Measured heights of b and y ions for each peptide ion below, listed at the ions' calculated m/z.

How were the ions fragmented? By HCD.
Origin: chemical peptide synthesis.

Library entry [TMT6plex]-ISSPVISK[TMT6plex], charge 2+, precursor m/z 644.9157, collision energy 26
343.25 91 b(1)
376.28 24 y(1)
430.29 34 b(2)
463.31 47 y(2)
517.32 80 b(3)
576.39 27 y(3)
713.44 25 b(5)
772.51 96 y(5)
826.52 24 b(6)
859.55 37 y(6)
913.56 14 b(7)
946.58 100 y(7)

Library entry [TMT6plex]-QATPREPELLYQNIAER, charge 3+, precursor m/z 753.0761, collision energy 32
175.12 100 y(1)
304.16 8 y(2)
358.23 41 b(1)
375.20 16 y(3)
392.24 43 b(5)(2+)
429.27 37 b(2)
456.76 20 b(6)(2+)
488.28 13 y(4)
530.31 81 b(3)
569.81 41 b(8)(2+)
602.33 23 y(5)
626.35 42 b(9)(2+)
673.36 3 y(11)(2+)
682.89 66 b(10)(2+)
730.38 31 y(6)
764.42 40 b(11)(2+)
828.45 40 b(12)(2+)
864.46 14 y(14)(2+)
885.47 54 b(13)(2+)
893.45 61 y(7)
912.51 3 b(6)
914.98 4 y(15)(2+)
942.01 13 b(14)(2+)
950.50 18 y(16)(2+)
977.53 7 b(15)(2+)
1006.53 47 y(8)
1042.05 14 b(16)(2+)
1119.62 34 y(9)
1138.61 8 b(8)
1248.66 10 y(10)
1251.69 6 b(9)
1345.71 66 y(11)
1364.77 6 b(10)
1474.75 15 y(12)
1527.84 4 b(11)
1769.94 3 b(13)

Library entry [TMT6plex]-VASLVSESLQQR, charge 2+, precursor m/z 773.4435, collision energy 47
175.12 86 y(1)
303.18 19 y(2)
329.24 100 b(1)
400.28 63 b(2)
431.24 10 y(3)
487.31 100 b(3)
544.32 9 y(4)
600.39 87 b(4)
631.35 33 y(5)
699.46 43 b(5)
760.39 5 y(6)
786.49 18 b(6)
847.43 10 y(7)
915.53 11 b(7)
946.50 6 y(8)
1002.57 8 b(8)
1146.61 4 y(10)
1217.65 8 y(11)
1371.77 3 b(11)

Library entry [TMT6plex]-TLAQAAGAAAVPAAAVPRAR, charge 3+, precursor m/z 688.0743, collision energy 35
175.12 5 y(1)
246.16 2 y(2)
250.16 2 y(4)(2+)
299.69 1 y(5)(2+)
331.22 5 b(1)
335.21 1 y(6)(2+)
370.73 2 y(7)(2+)
444.30 5 b(2)
454.77 66 y(9)(2+)
499.31 9 y(4)
504.31 9 y(10)(2+)
515.34 8 b(3)
539.83 3 y(11)(2+)
575.35 3 y(12)(2+)
598.38 3 y(5)
639.38 3 y(14)(2+)
643.40 17 b(4)
669.42 7 y(6)
674.89 3 y(15)(2+)
710.41 4 y(16)(2+)
714.43 17 b(5)
740.45 7 y(7)
774.44 6 y(17)(2+)
785.47 11 b(6)
809.96 5 y(18)(2+)
811.49 7 y(8)
842.49 19 b(7)
866.50 14 y(19)(2+)
908.54 100 y(9)
913.53 17 b(8)
944.55 2 b(19)(2+)
984.57 18 b(9)
1007.61 6 y(10)
1055.60 33 b(10)
1078.65 5 y(11)
1149.69 3 y(12)
1154.67 12 b(11)
1220.72 2 y(13)
1277.74 2 y(14)

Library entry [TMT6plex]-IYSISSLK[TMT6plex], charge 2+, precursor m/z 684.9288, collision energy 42
343.25 100 b(1)
376.28 82 y(1)
489.36 22 y(2)
506.32 38 b(2)
576.39 21 y(3)
593.35 49 b(3)
663.42 37 y(4)
706.43 16 b(4)
776.51 8 y(5)
793.47 12 b(5)
880.50 7 b(6)
1026.60 9 y(7)